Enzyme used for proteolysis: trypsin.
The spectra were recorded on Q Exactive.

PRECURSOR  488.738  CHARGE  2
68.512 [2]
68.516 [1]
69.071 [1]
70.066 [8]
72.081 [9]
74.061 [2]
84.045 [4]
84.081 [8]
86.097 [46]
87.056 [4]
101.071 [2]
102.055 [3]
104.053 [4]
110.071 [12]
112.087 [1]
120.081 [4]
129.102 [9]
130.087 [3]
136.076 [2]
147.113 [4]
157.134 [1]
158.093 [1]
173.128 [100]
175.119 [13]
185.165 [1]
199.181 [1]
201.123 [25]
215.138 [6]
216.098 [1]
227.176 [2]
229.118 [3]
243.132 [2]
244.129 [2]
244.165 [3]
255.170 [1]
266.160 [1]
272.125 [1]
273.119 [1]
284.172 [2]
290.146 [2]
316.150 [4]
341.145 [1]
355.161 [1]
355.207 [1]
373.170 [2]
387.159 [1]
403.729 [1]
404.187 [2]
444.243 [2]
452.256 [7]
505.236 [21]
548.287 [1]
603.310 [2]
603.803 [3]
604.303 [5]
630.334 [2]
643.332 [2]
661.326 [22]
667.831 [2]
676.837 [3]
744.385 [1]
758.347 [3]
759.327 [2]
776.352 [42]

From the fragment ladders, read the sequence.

Precursor (2+) at m/z 488.738: neutral mass 975.461 Da.

y ladder (C-terminus first), start = water + proton (19.018):
y1 175.119: +156.101 = R
y2 290.146: +115.027 = D
y3 404.187: +114.041 = N
y4 505.236: +101.049 = T
y5 604.303: +99.067 = V
y6 661.326: +57.023 = G
y7 776.352: +115.026 = D
The last y ion falls 200.12 short of MH+, which corresponds to a gap that fits L/I + S, or T + V (order open)

In the b series, reading runs from the N-terminus and begins at a proton (1.007):
b2 201.123: +200.116 = a gap that fits L/I + S, or T + V (order open)
b3 316.150: +115.027 = D
b4 373.170: +57.020 = G

These steps get as far as (200.116 Da)DGVTNDR, leaving the gaps open.

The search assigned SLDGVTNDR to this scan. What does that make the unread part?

SL accounts for the 200.116 gap (calc. 200.116).
The peptide's calculated mass is 975.462 Da.

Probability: 0.99
Peak labels: 175.119 y1, 290.146 y2, 404.187 y3, 505.236 y4, 604.303 y5, 661.326 y6, 776.352 y7, 201.123 b2, 316.150 b3, 373.170 b4, 158.093 y1-NH3, 273.119 y2-NH3, 387.159 y3-NH3, 758.347 y7-H2O, 759.327 y7-NH3, 355.161 b4-H2O, 173.128 a2, 216.098 internal TN, 229.118 internal LD, 272.125 internal DGV, 72.081 immonium V, 74.061 immonium T, 86.097 immonium L/I, 87.056 immonium N, 112.087 immonium R-NH3